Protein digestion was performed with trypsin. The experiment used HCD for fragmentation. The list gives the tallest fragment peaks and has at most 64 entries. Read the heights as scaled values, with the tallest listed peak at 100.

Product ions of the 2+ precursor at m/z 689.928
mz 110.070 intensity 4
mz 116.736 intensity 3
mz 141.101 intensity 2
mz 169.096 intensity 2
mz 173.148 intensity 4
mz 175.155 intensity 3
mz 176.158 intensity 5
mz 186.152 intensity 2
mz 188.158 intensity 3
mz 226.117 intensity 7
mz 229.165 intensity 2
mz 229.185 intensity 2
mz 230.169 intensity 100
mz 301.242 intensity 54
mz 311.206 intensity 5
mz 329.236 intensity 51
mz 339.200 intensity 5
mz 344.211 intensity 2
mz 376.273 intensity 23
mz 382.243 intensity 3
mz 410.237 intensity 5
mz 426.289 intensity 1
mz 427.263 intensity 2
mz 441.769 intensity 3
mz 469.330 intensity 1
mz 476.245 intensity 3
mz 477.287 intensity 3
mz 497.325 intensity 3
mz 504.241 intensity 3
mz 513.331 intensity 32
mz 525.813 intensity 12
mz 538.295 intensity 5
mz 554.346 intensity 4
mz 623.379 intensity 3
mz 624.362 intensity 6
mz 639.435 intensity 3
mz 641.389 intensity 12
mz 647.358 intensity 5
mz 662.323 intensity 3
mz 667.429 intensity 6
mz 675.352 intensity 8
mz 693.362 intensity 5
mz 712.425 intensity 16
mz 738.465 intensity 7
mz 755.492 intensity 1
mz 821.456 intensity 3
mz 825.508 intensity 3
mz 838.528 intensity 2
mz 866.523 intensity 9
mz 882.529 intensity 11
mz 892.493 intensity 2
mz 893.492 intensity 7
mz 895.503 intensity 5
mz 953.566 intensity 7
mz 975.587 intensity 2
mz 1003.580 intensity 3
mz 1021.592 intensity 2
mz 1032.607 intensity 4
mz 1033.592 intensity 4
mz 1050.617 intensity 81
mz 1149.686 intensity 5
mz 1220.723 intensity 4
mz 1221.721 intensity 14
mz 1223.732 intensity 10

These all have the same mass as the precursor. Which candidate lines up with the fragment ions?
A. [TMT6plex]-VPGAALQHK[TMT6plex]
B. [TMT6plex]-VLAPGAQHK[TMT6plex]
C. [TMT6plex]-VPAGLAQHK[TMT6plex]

Option C.

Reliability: near certain, 99%
Ions assigned: 110.070 -> imm. H, 141.101 -> int. PA-28, 169.096 -> int. PA, 226.117 -> int. PAG, 230.169 -> tag ion, 301.242 -> a1, 329.236 -> b1, 339.200 -> int. PAGL, 376.273 -> y1, 410.237 -> int. PAGLA, 426.289 -> b2, 441.769 -> y6^2+, 469.330 -> a3, 477.287 -> y7^2+, 497.325 -> b3, 513.331 -> y2, 525.813 -> y8^2+, 538.295 -> int. PAGLAQ, 554.346 -> b4, 623.379 -> y3-18, 624.362 -> y3-17, 639.435 -> a5, 641.389 -> y3, 667.429 -> b5, 712.425 -> y4, 738.465 -> b6, 825.508 -> y5, 838.528 -> a7, 866.523 -> b7, 882.529 -> y6, 953.566 -> y7, 975.587 -> a8, 1003.580 -> b8, 1033.592 -> y8-17, 1050.617 -> y8